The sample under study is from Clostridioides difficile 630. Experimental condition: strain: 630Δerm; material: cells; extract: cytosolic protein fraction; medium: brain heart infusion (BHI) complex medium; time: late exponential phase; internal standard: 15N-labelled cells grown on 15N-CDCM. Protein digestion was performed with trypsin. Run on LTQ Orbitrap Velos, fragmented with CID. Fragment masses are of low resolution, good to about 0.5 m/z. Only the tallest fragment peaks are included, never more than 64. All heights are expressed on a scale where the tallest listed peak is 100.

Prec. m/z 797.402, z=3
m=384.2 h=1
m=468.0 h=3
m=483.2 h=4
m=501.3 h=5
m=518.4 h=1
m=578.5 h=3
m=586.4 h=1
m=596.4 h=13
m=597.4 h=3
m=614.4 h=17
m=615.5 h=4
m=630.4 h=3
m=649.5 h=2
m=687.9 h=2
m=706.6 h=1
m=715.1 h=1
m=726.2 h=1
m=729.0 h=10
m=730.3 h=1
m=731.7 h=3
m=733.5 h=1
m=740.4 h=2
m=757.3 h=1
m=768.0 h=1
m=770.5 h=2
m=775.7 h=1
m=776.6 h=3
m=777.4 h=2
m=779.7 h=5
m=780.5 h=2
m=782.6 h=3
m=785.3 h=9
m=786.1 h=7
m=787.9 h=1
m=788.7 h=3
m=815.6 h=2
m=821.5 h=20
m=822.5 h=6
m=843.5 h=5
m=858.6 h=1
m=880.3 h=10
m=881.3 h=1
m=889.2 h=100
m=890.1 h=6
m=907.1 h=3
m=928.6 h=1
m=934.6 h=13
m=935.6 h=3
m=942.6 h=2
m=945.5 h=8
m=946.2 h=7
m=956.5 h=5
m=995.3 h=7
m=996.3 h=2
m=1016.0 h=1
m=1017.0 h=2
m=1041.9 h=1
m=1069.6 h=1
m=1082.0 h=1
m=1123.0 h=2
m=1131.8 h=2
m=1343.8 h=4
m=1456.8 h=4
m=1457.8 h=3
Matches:
1) SGGTVVIPM[+15.9949]ASDPDIIN[+0.9840]GAFANVK (0.98)
Mods: oxidation on M9 and deamidation on N17
Elemental formula: C104H168N26O36S
Calculated monoisotopic mass: 2389.1835 Da
Bond coverage: 8 of 23
Protein match: ABC-type transport system, oligopeptide-family solute-binding protein (appA, Q183A6)
Taxon: Clostridioides difficile
Stretches of unproven order: S1-V5, P8-D12, P13-I15, N17-G18, F20-K24
Peak assignments: y17++ at 889.2, y8 at 821.5, b7 at 614.4, b7-H2O at 596.4, y9 at 934.6, y17-H2O++ at 880.3, b15++ at 729.0, b16++ at 785.3, y18++ at 945.5, y19++ at 995.3, y8 iso1 at 822.5, b6 at 501.3, b15 at 1456.8, b6-H2O at 483.2, b7 iso1 at 615.5, y9++ at 468.0, y9 iso1 at 935.6, y12++ at 630.4, y5 at 578.5, b19++ at 907.1, b7-H2O iso1 at 597.4, b15 iso1 at 1457.8, b16-H2O++ at 776.6, y6 at 649.5